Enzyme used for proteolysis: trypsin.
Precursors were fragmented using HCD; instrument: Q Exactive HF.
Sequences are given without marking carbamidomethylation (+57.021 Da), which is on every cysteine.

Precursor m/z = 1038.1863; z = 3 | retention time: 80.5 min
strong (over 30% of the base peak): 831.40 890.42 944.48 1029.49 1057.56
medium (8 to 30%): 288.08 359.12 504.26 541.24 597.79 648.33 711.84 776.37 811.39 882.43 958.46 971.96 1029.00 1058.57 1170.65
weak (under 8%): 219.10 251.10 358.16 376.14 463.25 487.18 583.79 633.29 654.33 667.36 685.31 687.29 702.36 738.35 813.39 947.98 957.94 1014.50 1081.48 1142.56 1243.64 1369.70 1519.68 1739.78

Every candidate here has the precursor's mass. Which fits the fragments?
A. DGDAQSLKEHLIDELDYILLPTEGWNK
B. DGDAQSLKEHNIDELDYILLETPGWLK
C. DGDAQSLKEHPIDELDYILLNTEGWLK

A (DGDAQSLKEHLIDELDYILLPTEGWNK).

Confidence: very strong, 99%
Identified fragments:
y7	831.40
b16^2	890.42
y9	1057.56
y8	944.48
b3	288.08
y10	1170.65
b13^2	711.84
b4	359.12
b14^2	776.37
b10^2	541.24
b17^2	971.96
b11^2	597.79
y4	504.26
y5	633.29
y7-H2O	813.39
y11^2	667.36
b10	1081.48
b5	487.18
b7	687.29
int(IDE)	358.16
b12^2	654.33